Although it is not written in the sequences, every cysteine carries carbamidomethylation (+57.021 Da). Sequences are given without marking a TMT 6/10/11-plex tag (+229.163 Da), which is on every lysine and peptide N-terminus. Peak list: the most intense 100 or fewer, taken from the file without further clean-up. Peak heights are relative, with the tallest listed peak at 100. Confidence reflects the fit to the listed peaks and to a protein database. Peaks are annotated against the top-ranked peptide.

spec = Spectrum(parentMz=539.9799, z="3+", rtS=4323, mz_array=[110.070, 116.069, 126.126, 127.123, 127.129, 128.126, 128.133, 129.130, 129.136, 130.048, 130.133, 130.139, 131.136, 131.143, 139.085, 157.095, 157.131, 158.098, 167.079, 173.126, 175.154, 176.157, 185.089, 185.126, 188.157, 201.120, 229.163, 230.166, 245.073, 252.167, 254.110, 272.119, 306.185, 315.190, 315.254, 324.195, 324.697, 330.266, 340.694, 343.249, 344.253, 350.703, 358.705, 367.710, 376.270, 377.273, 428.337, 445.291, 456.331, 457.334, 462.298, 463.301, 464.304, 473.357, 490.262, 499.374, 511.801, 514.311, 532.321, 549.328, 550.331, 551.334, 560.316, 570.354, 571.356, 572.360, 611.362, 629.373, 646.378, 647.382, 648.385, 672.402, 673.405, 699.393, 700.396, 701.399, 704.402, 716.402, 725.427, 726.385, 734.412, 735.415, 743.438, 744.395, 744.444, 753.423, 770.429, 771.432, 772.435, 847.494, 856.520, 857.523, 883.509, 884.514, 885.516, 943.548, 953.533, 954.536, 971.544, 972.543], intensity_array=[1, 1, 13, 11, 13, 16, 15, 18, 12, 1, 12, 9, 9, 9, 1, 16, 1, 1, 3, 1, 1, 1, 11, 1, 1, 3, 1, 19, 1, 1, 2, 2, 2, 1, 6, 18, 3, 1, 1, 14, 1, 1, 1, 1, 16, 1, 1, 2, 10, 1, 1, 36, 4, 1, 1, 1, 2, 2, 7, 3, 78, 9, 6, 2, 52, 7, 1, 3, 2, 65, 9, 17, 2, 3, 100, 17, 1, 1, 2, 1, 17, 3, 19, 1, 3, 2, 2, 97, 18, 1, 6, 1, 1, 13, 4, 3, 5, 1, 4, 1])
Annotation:
376.270,y1 +K
463.301,y2 +S
550.331,y3 +S
647.382,y4 +P
324.195,y4²⁺
734.412,y5 +S
367.710,y5²⁺
847.494,y6 +L
343.249,b1 +L
456.331,b2 +L
571.356,b3 +D
700.396,b4 +E
771.432,b5 +A
884.514,b6 +L
971.544,b7 +S
445.291,y2-H2O
532.321,y3-H2O
629.373,y4-H2O
315.190,y4-H2O²⁺
716.402,y5-H2O
358.705,y5-H2O²⁺
753.423,b5-H2O
953.533,b7-H2O
315.254,a1
428.337,a2
672.402,a4
743.438,a5
856.520,a6
943.548,a7
157.095,SP-CO internal
157.131,AL-CO internal
167.079,SP-H2O internal
173.126,LS-CO internal
185.089,SP internal
185.126,AL internal
201.120,LS internal
245.073,DE internal
254.110,SPS-H2O internal
272.119,SPS internal
230.166,tag ion
126.126,tag reporter
127.123,tag reporter
127.129,tag reporter
128.126,tag reporter
128.133,tag reporter
129.130,tag reporter
129.136,tag reporter
130.133,tag reporter
130.139,tag reporter
131.136,tag reporter
131.143,tag reporter
158.098,SP-CO internal isotope
324.697,y4²⁺ isotope
344.253,b1 isotope
377.273,y1 isotope
457.334,b2 isotope
464.304,y2 isotope
551.334,y3 isotope
572.360,b3 isotope
648.385,y4 isotope
673.405,a4 isotope
701.399,b4 isotope
735.415,y5 isotope
744.444,a5 isotope
772.435,b5 isotope
857.523,a6 isotope
885.516,b6 isotope
954.536,b7-H2O isotope
972.543,b7 isotope
Candidate: LLDEALSPSSK
Posterior probability: 99%
Explained intensity: 95% | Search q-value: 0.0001 | From protein: Chromosome alignment-maintaining phosphoprotein 1 (Champ1, Q8K327) | Taxon: Mus musculus | Residues whose order the peaks leave open: none

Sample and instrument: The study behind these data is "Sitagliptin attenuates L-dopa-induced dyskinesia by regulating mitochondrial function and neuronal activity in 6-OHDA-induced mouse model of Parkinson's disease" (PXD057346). Sample source (organism): Mus musculus. Conditions of this sample: run type: fraction series; material: striatum; mixed conditions: vehicle + L-dopa and sitagliptin + L-dopa; fraction: fraction 01. Cleaved with trypsin. Mass spectrometer Orbitrap Exploris 240, fragmentation HCD.